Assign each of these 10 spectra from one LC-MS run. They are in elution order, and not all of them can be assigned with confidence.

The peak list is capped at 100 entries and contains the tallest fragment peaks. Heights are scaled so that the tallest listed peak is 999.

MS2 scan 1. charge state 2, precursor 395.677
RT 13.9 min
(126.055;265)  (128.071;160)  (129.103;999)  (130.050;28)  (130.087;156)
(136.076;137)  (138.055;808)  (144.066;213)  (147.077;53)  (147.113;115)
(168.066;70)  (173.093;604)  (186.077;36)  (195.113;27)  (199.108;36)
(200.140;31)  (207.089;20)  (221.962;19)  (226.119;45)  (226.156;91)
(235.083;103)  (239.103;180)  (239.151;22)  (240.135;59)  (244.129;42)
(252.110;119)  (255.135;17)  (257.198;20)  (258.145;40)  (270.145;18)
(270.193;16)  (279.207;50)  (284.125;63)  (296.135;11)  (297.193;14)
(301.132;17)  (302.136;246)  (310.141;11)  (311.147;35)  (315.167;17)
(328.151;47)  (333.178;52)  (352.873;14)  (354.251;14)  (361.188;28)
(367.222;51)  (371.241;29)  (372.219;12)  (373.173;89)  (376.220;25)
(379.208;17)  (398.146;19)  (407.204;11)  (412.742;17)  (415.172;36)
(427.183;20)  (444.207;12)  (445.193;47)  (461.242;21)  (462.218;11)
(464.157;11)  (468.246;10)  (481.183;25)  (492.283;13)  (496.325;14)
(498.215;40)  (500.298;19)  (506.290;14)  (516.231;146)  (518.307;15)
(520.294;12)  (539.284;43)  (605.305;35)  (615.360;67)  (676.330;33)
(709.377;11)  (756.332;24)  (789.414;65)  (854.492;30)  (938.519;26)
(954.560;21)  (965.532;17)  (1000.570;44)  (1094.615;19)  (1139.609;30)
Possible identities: none found

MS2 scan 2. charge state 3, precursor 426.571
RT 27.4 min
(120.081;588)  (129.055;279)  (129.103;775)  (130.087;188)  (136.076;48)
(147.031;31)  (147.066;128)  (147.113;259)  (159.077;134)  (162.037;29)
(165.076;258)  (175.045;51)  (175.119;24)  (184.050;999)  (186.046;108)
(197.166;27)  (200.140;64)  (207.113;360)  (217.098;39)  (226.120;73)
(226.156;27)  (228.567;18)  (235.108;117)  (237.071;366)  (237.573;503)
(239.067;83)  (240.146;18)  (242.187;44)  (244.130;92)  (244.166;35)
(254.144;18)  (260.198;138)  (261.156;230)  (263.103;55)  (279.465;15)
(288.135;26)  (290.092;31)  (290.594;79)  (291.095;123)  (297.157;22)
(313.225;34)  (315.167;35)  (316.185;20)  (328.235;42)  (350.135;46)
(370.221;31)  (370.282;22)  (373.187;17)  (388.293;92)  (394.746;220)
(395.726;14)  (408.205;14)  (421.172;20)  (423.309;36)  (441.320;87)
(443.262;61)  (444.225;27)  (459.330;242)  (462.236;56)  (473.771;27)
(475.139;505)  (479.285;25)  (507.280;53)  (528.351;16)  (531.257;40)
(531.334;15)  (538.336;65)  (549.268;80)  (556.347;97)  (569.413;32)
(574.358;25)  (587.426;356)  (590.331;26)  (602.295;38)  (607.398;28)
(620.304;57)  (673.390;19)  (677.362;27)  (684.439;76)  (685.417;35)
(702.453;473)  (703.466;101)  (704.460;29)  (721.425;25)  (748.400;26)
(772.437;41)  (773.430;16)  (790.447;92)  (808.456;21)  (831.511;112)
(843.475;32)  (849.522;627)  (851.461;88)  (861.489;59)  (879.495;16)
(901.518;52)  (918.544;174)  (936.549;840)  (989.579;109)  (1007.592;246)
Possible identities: not identified

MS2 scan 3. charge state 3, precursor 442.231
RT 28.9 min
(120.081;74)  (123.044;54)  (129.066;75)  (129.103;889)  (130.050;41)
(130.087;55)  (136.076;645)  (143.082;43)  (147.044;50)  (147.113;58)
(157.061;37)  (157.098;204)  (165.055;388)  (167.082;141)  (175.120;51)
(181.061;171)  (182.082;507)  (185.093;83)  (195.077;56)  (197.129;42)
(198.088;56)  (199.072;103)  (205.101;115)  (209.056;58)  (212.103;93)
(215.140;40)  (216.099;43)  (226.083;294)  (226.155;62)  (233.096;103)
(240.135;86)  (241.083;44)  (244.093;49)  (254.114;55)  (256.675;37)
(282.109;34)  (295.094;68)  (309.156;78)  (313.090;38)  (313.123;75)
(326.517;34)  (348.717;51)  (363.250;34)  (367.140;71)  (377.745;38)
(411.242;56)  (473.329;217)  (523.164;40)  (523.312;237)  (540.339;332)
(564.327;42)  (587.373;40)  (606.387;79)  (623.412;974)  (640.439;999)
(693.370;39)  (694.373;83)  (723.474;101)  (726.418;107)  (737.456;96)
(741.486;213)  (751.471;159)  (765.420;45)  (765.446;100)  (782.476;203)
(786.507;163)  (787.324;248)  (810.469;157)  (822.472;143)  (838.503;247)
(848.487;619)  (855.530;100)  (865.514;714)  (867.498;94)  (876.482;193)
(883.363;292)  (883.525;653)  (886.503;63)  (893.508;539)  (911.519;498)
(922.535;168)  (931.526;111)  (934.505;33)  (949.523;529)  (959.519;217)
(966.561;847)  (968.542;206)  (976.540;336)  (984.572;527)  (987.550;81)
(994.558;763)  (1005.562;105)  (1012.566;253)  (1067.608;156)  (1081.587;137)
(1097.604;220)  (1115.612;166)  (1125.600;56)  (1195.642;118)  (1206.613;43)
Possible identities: not identified

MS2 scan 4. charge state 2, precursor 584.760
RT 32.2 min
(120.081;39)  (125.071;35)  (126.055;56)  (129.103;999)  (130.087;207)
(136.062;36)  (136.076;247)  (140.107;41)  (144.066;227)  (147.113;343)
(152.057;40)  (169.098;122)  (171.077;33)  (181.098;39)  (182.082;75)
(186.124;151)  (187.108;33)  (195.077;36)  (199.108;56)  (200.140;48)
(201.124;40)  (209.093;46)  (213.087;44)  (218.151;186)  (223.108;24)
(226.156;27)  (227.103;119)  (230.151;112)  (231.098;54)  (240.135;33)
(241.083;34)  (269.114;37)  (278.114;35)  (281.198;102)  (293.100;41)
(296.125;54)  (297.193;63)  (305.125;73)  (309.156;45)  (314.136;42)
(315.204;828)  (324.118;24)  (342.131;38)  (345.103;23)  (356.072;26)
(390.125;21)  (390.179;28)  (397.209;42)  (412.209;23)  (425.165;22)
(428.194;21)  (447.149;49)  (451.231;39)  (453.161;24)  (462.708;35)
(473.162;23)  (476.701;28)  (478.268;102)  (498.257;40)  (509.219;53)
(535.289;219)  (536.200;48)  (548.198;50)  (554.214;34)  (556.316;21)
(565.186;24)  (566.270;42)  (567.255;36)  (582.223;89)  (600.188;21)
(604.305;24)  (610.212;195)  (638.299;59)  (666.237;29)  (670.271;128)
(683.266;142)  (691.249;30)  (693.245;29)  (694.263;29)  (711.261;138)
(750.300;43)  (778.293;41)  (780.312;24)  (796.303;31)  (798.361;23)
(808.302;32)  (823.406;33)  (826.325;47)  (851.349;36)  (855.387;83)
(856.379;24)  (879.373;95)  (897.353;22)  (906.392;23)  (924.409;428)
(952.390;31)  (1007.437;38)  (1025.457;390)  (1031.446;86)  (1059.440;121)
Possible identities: unassigned

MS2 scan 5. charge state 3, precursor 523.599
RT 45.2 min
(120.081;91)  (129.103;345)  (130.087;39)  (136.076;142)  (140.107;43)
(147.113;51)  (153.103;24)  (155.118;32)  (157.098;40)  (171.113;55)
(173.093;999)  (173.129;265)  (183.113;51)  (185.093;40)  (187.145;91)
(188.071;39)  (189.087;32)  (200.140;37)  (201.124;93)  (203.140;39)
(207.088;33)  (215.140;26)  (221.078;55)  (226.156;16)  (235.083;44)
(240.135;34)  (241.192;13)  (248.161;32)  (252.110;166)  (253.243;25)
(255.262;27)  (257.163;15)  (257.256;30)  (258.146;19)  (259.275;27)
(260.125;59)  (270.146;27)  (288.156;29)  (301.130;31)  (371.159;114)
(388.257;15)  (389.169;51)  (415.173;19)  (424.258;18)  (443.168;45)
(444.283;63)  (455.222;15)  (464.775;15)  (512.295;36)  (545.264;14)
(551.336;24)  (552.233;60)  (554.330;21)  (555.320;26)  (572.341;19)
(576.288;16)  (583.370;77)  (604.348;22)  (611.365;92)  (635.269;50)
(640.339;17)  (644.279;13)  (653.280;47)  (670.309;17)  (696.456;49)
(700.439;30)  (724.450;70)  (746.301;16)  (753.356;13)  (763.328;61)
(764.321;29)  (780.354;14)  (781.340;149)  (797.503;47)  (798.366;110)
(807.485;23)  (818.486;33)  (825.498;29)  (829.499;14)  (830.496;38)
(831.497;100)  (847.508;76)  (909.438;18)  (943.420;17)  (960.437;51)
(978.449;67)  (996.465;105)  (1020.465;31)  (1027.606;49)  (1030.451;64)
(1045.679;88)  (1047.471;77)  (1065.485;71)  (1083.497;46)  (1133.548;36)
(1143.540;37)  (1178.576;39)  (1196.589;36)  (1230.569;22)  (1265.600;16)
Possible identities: {"HNHYTQKSLSLSPG": "very high, 98%"}
Monoisotopic mass: 1567.7743 Da
Peak identities:
- 136.076: Imm-Y
- 173.093: y2
- 235.083: b2-17
- 252.110: b2
- 260.125: y3
- 270.146: internal SLS-18
- 288.156: internal SLS
- 371.159: b3-18
- 389.169: b3
- 415.173: internal NHY
- 455.222: b7(2+)
- 552.233: b4
- 555.320: y6-18
- 635.269: b5-18
- 653.280: b5
- 763.328: b6-18
- 781.340: b6
- 909.438: b7
- 978.449: b8-18
- 996.465: b8
- 1178.576: b10-18
- 1196.589: b10

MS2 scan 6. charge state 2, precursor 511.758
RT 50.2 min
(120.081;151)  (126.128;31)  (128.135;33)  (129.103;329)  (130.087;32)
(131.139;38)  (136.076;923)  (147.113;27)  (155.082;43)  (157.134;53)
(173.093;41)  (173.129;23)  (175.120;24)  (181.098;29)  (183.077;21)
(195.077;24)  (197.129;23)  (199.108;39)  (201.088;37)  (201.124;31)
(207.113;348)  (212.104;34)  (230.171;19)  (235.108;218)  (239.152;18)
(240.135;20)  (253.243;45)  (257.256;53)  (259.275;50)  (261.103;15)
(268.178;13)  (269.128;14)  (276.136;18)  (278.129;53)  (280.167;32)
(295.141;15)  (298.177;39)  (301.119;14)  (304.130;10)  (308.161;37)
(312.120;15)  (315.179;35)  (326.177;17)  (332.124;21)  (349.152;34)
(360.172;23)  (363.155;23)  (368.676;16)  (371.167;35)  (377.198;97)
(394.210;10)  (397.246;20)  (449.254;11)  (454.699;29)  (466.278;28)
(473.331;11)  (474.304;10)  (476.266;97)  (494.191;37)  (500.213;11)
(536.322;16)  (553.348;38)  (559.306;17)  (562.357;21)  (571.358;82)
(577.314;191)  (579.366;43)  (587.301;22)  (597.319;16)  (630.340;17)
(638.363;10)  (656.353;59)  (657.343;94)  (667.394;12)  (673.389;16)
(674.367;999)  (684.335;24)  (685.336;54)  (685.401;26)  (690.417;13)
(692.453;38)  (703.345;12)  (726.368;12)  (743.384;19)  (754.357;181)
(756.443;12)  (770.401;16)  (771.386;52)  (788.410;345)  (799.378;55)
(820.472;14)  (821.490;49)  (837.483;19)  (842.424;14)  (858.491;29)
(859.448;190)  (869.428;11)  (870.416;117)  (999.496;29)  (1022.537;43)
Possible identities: {"YANPTVVRC": "very high, 99%"}
Monoisotopic mass: 1021.5015 Da
Peak identities:
- 136.076: Imm-Y
- 173.129: internal TV-28
- 181.098: internal PT-18
- 199.108: internal PT
- 201.124: internal TV
- 207.113: a2
- 212.104: internal NP
- 235.108: b2
- 261.103: y2-17
- 278.129: y2
- 280.167: internal PTV-18
- 298.177: internal PTV
- 332.124: b3-17
- 349.152: b3
- 360.172: y3-17
- 377.198: y3
- 397.246: internal PTVV
- 476.266: y4
- 553.348: internal PTVVR
- 559.306: y5-18
- 577.314: y5
- 656.353: y6-18
- 657.343: y6-17
- 674.367: y6
- 770.401: y7-18
- 771.386: y7-17
- 788.410: y7
- 842.424: y8-17
- 859.448: y8

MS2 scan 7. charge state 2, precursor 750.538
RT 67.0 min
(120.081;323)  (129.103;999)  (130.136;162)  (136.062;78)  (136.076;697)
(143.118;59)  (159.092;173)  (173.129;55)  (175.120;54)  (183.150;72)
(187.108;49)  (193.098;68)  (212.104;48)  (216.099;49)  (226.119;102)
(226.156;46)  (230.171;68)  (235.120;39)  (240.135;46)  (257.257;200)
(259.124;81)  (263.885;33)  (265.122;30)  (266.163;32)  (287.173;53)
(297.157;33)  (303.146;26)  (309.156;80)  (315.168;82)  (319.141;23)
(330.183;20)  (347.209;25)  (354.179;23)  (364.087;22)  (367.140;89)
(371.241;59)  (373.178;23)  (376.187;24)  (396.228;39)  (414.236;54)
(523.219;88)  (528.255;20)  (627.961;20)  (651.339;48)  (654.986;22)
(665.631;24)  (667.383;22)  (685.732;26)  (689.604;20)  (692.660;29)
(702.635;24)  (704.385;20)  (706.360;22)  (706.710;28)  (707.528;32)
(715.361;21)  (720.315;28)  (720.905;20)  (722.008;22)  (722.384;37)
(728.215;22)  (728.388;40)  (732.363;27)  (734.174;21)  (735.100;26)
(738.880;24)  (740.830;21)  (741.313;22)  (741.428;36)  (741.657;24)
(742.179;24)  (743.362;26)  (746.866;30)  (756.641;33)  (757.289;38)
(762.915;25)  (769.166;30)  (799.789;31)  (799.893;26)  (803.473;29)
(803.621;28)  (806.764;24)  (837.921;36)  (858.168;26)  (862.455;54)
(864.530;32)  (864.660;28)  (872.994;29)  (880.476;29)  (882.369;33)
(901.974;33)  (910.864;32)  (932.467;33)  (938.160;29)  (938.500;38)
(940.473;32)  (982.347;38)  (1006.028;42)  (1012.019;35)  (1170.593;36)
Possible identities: not identified

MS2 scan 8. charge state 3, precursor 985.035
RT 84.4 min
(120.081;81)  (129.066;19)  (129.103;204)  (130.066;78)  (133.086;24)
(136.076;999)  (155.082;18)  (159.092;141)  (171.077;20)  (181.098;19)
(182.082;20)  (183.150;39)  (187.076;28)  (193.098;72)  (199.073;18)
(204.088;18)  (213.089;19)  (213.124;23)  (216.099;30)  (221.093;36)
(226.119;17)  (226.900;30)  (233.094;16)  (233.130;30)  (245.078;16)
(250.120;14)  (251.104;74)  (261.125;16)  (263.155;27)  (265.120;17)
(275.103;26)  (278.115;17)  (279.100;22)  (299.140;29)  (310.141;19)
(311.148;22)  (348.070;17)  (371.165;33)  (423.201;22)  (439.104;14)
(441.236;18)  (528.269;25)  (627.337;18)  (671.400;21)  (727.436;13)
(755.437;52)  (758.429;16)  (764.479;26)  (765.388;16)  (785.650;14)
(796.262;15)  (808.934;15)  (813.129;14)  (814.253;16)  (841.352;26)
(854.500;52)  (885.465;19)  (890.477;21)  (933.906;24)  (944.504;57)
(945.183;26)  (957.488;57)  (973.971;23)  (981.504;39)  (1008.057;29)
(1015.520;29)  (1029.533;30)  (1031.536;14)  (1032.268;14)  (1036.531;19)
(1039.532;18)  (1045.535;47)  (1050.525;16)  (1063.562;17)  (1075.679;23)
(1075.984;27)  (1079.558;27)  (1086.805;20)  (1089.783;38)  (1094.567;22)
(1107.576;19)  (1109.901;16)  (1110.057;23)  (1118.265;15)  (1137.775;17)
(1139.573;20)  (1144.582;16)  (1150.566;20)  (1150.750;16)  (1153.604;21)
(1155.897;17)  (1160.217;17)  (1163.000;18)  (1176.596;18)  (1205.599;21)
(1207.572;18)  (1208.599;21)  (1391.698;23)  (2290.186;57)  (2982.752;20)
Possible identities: no reliable match

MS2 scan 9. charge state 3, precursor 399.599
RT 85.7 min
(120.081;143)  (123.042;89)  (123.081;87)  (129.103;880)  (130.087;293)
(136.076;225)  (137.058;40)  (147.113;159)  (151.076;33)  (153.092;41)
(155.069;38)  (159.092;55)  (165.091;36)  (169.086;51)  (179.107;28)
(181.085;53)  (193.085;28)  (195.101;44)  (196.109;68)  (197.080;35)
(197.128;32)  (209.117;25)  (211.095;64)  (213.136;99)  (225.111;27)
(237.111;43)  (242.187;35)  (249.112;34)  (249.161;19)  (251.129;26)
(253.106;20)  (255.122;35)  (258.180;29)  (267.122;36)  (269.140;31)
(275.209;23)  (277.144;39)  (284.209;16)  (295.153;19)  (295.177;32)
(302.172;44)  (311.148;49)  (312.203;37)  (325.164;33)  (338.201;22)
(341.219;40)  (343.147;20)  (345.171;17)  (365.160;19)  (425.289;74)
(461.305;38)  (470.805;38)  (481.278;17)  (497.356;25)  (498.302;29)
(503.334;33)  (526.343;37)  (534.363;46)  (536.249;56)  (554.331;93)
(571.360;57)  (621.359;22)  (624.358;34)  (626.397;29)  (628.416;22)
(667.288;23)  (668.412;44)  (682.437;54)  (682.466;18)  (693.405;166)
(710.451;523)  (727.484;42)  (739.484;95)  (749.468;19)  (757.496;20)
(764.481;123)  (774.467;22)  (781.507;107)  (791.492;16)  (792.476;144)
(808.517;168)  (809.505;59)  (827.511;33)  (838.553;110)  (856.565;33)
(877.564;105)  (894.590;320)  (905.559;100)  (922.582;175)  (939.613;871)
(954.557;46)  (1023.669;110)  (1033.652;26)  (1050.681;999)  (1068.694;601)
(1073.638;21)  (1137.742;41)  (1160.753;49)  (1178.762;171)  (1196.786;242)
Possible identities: {"KLKNSLPLRK": "low, 55%"}
Peak identities:
- 129.103: y1-18
- 130.087: y1-17
- 147.113: y1
- 242.187: b2
- 526.343: y9-17(2+)
- 554.331: b5-17
- 571.360: b5
- 764.481: b7-17
- 781.507: b7
- 809.505: y7-18
- 827.511: y7
- 877.564: b8-17
- 894.590: b8
- 1033.652: b9-17
- 1050.681: b9
- 1068.694: y9
- 1196.786: parent

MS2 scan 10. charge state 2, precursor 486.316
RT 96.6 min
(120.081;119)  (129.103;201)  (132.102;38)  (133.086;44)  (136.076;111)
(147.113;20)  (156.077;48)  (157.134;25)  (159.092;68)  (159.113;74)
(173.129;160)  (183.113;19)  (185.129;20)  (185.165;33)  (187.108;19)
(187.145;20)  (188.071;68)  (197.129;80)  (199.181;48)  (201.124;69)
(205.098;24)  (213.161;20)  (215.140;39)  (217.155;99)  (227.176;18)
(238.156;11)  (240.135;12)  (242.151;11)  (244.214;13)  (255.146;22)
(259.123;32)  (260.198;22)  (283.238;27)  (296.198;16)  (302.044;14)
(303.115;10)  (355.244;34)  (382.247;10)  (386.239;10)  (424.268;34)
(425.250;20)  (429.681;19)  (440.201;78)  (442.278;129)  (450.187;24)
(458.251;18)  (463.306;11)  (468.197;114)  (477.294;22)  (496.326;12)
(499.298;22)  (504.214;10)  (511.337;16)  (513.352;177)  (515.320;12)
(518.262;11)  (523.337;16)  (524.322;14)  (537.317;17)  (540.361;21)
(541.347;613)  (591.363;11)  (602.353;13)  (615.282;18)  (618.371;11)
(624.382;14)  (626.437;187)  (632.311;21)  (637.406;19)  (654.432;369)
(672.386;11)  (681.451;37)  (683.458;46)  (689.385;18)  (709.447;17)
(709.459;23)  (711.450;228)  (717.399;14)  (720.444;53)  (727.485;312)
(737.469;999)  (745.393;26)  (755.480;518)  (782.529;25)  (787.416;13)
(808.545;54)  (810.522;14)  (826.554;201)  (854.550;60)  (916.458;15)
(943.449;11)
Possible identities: {"RVVSVLTVV": "high, 95%"}
Monoisotopic mass: 970.6175 Da
Peak identities:
- 159.113: internal VS-28
- 173.129: internal TV-28
- 183.113: internal TV-18
- 185.165: internal VL-28
- 187.108: internal VS
- 187.145: internal LT-28
- 197.129: internal LT-18
- 201.124: internal TV
- 213.161: internal VL
- 215.140: internal LT
- 217.155: y2
- 355.244: b3
- 424.268: b4-18
- 425.250: b4-17
- 442.278: b4
- 513.352: a5
- 523.337: b5-18
- 524.322: b5-17
- 541.347: b5
- 626.437: a6
- 637.406: b6-17
- 654.432: b6
- 727.485: a7
- 737.469: b7-18
- 755.480: b7
- 826.554: a8
- 854.550: b8

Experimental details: The sample comes from Homo sapiens. Sample conditions: material: lung tumor tissue; clinical group: non-small cell lung carcinoma; extract: MHC class I immunoprecipitation (W6/32), eluted peptides. Protease digestion: not performed. Acquired on orbitrap.